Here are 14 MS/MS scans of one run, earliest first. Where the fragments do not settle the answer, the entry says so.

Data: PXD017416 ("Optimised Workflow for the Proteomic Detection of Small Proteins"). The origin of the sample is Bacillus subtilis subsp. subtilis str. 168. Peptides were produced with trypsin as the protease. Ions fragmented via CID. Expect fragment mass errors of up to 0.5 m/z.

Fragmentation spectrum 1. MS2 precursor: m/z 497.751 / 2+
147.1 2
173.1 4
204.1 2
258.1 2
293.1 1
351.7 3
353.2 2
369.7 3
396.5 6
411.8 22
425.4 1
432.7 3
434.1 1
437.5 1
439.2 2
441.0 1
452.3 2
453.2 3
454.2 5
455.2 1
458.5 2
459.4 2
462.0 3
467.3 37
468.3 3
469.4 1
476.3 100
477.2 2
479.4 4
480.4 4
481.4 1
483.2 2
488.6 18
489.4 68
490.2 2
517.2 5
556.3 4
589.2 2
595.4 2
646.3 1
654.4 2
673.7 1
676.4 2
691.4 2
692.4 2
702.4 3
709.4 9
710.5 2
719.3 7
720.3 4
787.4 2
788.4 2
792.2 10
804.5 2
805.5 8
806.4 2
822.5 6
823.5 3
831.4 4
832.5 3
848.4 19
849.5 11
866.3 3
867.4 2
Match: [Carbamyl]-ELNRYEK
Probability correct: 90%
Competing matches: n/a
Cleavages seen: 6 of 6
Protein match: Lon protease 1 (lon1, P37945)
Location: 272-278
Interpreted peaks: 147.1 y1; 173.1 b1; 411.8 y6++; 439.2 y3; 488.6 p-H2O++; 556.3 b4; 595.4 y4; 692.4 y5-NH3; 702.4 b5-NH3; 709.4 y5; 710.5 y5 iso1; 719.3 b5; 720.3 b5 iso1; 804.5 y6-H2O; 805.5 y6-NH3; 806.4 y6-NH3 iso1; 822.5 y6; 823.5 y6 iso1; 831.4 b6-NH3; 848.4 b6; 849.5 b6 iso1

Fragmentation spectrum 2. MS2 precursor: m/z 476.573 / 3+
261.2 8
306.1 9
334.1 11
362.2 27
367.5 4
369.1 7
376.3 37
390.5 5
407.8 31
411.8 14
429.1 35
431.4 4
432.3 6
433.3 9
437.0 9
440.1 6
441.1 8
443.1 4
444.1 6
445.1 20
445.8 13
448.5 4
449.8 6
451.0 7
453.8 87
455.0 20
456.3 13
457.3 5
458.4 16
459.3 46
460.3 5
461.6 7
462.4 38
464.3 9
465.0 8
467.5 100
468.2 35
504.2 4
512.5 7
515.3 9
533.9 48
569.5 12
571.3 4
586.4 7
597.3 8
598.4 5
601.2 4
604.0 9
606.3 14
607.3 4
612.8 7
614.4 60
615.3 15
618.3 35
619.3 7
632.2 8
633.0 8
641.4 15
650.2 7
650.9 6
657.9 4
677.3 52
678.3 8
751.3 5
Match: [Carbamyl]-RMIAVHAEDASGK
Probability correct: 70%
Competing matches: something else, 30%
Interpreted peaks: 362.2 y4; 376.3 b6++; 407.8 y8++; 411.8 b7++; 515.3 b4; 533.9 b9++; 569.5 b10++; 597.3 b5-NH3; 604.0 b11-H2O++; 606.3 y6; 607.3 y6 iso1; 614.4 b5; 615.3 b5 iso1; 641.4 b12++; 677.3 y7; 678.3 y7 iso1; 751.3 b6

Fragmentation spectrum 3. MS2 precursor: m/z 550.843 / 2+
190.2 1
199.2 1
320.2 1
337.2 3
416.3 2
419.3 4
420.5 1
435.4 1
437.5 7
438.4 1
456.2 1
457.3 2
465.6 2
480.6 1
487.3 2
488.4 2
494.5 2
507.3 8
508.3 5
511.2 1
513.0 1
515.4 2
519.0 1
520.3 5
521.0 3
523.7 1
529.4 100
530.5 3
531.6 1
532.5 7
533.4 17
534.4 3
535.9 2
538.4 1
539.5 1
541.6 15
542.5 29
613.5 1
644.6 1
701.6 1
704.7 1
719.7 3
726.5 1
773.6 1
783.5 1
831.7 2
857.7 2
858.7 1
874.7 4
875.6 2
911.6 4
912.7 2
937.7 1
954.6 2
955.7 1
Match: unassigned

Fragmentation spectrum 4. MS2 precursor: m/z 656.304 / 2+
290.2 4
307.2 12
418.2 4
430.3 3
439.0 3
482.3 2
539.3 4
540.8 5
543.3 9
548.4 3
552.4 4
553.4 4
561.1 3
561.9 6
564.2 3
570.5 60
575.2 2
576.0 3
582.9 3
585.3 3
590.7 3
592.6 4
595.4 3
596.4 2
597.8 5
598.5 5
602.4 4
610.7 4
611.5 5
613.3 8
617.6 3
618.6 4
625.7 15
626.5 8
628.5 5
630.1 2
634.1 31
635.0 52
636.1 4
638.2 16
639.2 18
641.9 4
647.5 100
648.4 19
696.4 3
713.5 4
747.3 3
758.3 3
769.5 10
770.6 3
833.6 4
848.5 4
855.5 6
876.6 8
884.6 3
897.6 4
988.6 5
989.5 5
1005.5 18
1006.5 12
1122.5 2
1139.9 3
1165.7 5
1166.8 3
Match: [Carbamyl]-EVRDLGYEC[Carbamidomethyl]K
Probability correct: 85%
Competing matches: something else, 15%
Cleavages seen: 6 of 9
Protein match: Putative RNA methyltransferase YpsC (ypsC, P50840)
Location: 21-30
Interpreted peaks: 290.2 y2-NH3; 307.2 y2; 418.2 y3-H2O; 543.3 b4; 570.5 y9++; 647.5 p-H2O++; 696.4 b6-NH3; 713.5 b6; 769.5 y6; 770.6 y6 iso1; 848.5 a7; 876.6 b7; 884.6 y7; 988.6 b8-NH3; 1005.5 b8; 1006.5 b8 iso1

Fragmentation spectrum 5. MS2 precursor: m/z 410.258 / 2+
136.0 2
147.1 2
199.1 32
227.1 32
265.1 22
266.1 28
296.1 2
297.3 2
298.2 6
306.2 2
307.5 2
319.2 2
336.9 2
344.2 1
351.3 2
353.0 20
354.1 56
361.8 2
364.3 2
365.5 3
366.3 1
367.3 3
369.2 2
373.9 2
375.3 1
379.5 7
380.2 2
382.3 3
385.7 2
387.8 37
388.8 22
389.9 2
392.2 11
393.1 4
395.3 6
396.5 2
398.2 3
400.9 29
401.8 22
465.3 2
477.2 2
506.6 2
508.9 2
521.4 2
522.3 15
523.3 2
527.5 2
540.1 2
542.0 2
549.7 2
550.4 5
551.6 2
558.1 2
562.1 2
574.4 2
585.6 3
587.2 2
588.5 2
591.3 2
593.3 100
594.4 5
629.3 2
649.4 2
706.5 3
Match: LLAGFK[Carbamyl]K
Probability correct: 70%
Competing matches: LLAGFKK[Carbamyl], 10%; something else, 20%
Same sequence; the site is what is uncertain.
Interpreted peaks (first sequence): 199.1 a2; 227.1 b2; 298.2 b3; 354.1 y6++; 400.9 p-H2O++; 522.3 y4; 523.3 y4 iso1; 593.3 y5; 594.4 y5 iso1; 706.5 y6

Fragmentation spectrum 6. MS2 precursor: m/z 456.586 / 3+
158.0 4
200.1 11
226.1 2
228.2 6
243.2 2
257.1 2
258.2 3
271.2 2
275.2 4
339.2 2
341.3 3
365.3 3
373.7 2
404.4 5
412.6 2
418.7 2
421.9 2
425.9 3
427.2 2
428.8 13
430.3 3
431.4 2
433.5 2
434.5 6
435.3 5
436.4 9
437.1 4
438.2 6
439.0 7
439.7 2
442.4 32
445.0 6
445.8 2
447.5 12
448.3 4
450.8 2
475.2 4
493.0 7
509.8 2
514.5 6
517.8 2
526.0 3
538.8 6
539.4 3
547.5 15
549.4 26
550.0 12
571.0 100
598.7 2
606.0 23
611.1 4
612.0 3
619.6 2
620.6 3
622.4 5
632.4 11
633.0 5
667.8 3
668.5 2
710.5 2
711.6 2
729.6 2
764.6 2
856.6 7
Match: [Carbamyl]-NILKPHFAEQK
Probability correct: 75%
Competing matches: NILK[Carbamyl]PHFAEQK, 10%; something else, 15%
Same sequence; the site is what is uncertain.
Protein match: L-lactate dehydrogenase (ldh, P13714)
Location: 308-318
Interpreted peaks (first sequence): 275.2 y2; 404.4 y3; 428.8 y7++; 447.5 b7++; 475.2 y4; 493.0 y8++; 547.5 b9++; 549.4 y9++; 606.0 y10++; 622.4 y5; 856.6 y7

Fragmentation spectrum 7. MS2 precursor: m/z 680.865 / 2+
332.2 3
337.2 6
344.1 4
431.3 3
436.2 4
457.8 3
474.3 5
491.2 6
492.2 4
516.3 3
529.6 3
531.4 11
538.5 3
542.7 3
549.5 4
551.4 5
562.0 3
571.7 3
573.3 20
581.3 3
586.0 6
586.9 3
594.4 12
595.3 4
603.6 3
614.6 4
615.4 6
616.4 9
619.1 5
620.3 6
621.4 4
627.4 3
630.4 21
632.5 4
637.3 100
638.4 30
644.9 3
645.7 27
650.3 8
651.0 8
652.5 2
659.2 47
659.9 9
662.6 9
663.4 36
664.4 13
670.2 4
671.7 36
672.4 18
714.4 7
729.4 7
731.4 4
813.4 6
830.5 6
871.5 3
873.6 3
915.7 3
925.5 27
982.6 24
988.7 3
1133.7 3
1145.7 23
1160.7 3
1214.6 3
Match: [Carbamidomethyl]-SAYGPVVVAQNAK
Probability correct: 50%
Competing matches: something else, 50%
Interpreted peaks: 332.2 y3; 436.2 b4; 531.4 y5; 573.3 y11++; 630.4 y6; 671.7 p-H2O++; 729.4 y7; 731.4 b7; 830.5 b8; 925.5 y9; 982.6 y10; 1145.7 y11; 1214.6 b12

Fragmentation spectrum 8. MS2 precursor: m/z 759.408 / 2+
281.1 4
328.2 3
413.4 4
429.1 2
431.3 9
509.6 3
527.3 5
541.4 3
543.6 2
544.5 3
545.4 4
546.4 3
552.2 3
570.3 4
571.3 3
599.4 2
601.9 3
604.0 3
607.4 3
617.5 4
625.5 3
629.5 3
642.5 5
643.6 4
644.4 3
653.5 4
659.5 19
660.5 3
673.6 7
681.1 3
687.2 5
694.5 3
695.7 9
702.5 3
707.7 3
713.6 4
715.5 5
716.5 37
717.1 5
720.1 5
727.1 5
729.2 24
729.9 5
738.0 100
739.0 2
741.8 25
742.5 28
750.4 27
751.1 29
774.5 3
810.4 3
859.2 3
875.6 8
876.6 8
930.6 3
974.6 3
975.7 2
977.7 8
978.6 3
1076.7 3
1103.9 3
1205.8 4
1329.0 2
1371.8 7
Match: [Carbamyl]-AVVEVTC[Carbamidomethyl]VADRKK
Probability correct: 85%
Competing matches: something else, 15%
Cleavages seen: 10 of 12
Protein match: Alpha-galactosidase (melA, O34645)
Location: 343-355
Interpreted peaks: 413.4 y3-H2O; 431.3 y3; 541.4 b5; 546.4 y4; 599.4 y5-H2O; 617.5 y5; 642.5 b6; 702.5 y12++; 716.5 y6; 750.4 p-H2O++; 876.6 y7; 977.7 y8; 978.6 y8 iso1; 1076.7 y9; 1205.8 y10; 1371.8 b12

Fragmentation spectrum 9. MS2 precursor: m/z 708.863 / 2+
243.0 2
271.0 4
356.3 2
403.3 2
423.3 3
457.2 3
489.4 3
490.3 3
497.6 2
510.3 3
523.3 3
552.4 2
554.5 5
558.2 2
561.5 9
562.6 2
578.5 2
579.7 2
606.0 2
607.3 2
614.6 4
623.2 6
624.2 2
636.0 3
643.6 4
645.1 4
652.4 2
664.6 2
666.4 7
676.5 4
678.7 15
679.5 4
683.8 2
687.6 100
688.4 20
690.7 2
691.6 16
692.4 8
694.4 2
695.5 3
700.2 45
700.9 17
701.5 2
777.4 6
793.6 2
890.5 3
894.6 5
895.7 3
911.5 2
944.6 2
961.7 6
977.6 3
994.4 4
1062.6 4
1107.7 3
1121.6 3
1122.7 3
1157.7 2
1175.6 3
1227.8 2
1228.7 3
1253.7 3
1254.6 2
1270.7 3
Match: [Carbamyl]-HDNITVRDLYK
Probability correct: 85%
Competing matches: something else, 15%
Cleavages seen: 7 of 10
Protein match: General stress protein 14 (ywrO, P80871)
Location: 28-38
Interpreted peaks: 423.3 y3; 523.3 b4; 561.5 y9++; 607.3 b5-NH3; 676.5 y5-H2O; 694.4 y5; 700.2 p-H2O++; 793.6 y6; 894.6 y7; 895.7 y7 iso1; 977.6 b8-NH3; 994.4 b8; 1107.7 b9; 1121.6 y9; 1253.7 b10-NH3; 1254.6 b10-NH3 iso1; 1270.7 b10

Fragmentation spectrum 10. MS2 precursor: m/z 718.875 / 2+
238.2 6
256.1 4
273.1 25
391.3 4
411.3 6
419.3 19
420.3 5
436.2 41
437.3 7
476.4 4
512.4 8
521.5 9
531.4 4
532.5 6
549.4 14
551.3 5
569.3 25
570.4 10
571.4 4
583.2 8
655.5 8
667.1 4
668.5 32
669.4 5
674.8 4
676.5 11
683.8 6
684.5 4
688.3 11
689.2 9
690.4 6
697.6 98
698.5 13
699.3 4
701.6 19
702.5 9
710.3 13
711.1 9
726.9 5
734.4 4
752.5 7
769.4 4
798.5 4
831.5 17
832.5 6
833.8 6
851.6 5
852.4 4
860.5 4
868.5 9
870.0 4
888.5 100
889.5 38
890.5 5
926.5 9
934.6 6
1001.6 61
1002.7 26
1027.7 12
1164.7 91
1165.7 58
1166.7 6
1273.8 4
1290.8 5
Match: [Carbamyl]-TKYIGYVGTYTK
Probability correct: 60%
Competing matches: TK[Carbamyl]YIGYVGTYTK, 25%; something else, 15%
Same sequence; the site is what is uncertain.
Protein match: 6-phosphogluconolactonase (pgl, O34499)
Location: 2-13
Interpreted peaks (first sequence): 256.1 b2-NH3; 273.1 b2; 411.3 y3; 419.3 b3-NH3; 420.3 b3-NH3 iso1; 436.2 b3; 437.3 b3 iso1; 512.4 y4; 521.5 a4; 531.4 b4-H2O; 532.5 b4-NH3; 549.4 b4; 551.3 y5-H2O; 569.3 y5; 570.4 y5 iso1; 583.2 y10++; 668.5 y6; 669.4 y6 iso1; 710.3 p-H2O++; 752.5 b6-NH3; 769.4 b6; 831.5 y7; 832.5 y7 iso1; 851.6 b7-NH3; 868.5 b7; 888.5 y8; 889.5 y8 iso1; 1001.6 y9; 1002.7 y9 iso1; 1164.7 y10; 1165.7 y10 iso1; 1273.8 b11-NH3; 1290.8 b11

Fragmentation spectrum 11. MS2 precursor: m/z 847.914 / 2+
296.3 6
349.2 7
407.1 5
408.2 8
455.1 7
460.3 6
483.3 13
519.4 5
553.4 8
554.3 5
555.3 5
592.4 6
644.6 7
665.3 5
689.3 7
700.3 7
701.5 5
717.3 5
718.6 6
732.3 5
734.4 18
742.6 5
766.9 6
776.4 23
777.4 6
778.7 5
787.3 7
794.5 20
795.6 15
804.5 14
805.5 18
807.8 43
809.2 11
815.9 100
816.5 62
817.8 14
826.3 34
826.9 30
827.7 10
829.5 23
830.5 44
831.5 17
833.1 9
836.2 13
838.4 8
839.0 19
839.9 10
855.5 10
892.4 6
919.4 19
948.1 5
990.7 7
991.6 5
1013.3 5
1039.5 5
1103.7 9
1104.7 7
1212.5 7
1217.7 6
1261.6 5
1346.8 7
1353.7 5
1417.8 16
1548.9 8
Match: [Carbamyl]-ARVISM[Oxidation]SDAINEAMK
Probability correct: 50%
Competing matches: something else, 50%
Interpreted peaks: 349.2 y3; 483.3 b4; 553.4 b5-NH3; 592.4 y5; 700.3 b6-NH3; 717.3 b6; 776.4 y7; 777.4 y7 iso1; 787.3 b7-NH3; 804.5 b7; 839.0 p-H2O++; 919.4 b8; 1103.7 b10; 1104.7 b10 iso1; 1212.5 y11; 1217.7 b11; 1417.8 b13; 1548.9 b14

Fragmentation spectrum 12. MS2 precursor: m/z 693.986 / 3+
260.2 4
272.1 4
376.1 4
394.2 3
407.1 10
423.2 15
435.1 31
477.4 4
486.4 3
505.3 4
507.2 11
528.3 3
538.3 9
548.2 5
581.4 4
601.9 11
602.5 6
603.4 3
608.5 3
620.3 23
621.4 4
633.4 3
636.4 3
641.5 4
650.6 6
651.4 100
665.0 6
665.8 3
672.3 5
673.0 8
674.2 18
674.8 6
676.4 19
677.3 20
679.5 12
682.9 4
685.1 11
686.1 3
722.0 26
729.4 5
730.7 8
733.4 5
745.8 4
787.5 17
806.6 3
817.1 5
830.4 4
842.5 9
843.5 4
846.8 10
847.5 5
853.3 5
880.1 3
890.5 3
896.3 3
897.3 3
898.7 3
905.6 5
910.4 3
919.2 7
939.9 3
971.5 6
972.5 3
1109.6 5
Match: [Carbamyl]-AEGARSNIEC[Carbamidomethyl]DTLIMDNK
Probability correct: 85%
Competing matches: something else, 15%
Cleavages seen: 9 of 17
Protein match: Iron-sulfur cluster assembly protein SufB (sufB, O32162)
Location: 366-383
Interpreted peaks: 376.1 y3; 486.4 b9++; 507.2 y4; 528.3 b5; 620.3 y5; 621.4 y5 iso1; 674.2 b12++; 676.4 y11++; 722.0 b13-H2O++; 729.4 b7; 730.7 b13++; 787.5 b14++; 842.5 b8; 843.5 b8 iso1; 890.5 y15++; 971.5 b9; 972.5 b9 iso1; 1109.6 y9

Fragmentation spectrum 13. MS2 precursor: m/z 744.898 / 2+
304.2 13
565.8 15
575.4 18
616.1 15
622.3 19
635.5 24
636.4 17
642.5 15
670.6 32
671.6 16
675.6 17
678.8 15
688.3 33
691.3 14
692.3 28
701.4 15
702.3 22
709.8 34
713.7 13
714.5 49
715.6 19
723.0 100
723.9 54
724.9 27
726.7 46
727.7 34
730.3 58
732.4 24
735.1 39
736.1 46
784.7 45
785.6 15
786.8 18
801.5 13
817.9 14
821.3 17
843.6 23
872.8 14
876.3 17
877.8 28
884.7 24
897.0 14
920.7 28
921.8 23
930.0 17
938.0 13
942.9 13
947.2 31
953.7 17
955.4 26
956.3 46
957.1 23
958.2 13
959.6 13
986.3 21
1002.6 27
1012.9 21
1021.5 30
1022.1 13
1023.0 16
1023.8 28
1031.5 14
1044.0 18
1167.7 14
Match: not identified

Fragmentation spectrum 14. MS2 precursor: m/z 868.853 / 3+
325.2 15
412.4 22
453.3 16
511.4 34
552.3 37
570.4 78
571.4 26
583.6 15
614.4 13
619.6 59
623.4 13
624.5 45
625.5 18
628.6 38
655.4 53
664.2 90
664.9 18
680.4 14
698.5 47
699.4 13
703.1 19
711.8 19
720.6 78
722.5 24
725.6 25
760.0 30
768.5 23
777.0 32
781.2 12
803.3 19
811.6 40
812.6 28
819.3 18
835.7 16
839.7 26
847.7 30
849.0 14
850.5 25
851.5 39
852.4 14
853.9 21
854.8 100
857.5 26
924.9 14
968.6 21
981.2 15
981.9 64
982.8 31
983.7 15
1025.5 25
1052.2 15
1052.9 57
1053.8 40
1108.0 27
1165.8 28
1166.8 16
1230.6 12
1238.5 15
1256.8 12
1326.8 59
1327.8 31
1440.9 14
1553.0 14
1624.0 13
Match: [Carbamyl]-RIVVLTNEGTEALLALGIKPVGAVK
Probability correct: 80%
Competing matches: something else, 20%
Interpreted peaks: 412.4 b3; 511.4 b4; 552.3 y6-H2O; 570.4 y6; 571.4 y6 iso1; 583.6 y12++; 624.5 b5; 625.5 b5 iso1; 628.6 b11++; 664.2 b12++; 698.5 y7; 699.4 y7 iso1; 720.6 b13++; 725.6 b6; 777.0 b14++; 811.6 y8; 819.3 y17++; 839.7 b7; 968.6 b8; 981.9 y10; 982.8 y10 iso1; 1025.5 b9; 1052.9 y11; 1053.8 y11 iso1; 1165.8 y12; 1166.8 y12 iso1; 1326.8 b12; 1327.8 b12 iso1; 1553.0 b14; 1624.0 b15